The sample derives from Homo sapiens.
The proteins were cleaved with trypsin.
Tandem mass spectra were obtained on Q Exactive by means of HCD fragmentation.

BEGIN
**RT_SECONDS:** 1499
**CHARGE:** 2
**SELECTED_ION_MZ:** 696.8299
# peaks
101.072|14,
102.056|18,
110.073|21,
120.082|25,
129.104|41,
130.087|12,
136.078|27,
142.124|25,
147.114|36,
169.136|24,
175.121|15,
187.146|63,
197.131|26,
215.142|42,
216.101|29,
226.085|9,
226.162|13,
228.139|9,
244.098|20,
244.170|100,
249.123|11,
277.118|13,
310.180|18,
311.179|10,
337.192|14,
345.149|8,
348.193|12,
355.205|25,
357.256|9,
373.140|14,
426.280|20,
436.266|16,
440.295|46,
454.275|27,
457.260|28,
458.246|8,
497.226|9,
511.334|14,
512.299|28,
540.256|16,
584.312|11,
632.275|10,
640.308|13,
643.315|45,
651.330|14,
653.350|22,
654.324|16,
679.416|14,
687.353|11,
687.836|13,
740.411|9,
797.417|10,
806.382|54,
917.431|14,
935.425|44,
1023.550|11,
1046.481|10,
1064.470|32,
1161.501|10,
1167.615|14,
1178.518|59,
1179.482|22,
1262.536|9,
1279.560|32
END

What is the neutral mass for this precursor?
Evaluating 2 × (m/z − 1.00728) gives 1391.645 Da.

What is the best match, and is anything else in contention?
ITNEEYGEFYK
Confidence in the match: 0.99

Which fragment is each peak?
  187.146 a2
  1178.518 y9
  806.382 y6
  643.315 y5
  935.425 y7
  215.142 b2
  129.104 y1-H2O
  147.114 y1
  1279.560 y10
  1064.470 y8
  136.078 immonium Y
  197.131 b2-H2O
  120.082 immonium F
  102.056 immonium E
  310.180 y2
  373.140 internal NEE
  130.087 y1-NH3
  311.179 b3-H2O
  1262.536 y10-NH3

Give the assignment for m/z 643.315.
Ion: y5. m/z: 643.315. Corresponds to the last 5 residues (GEFYK), charge 1+.

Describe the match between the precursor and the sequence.
The m/z should be 696.8195 in theory, so the error is +14.9 ppm.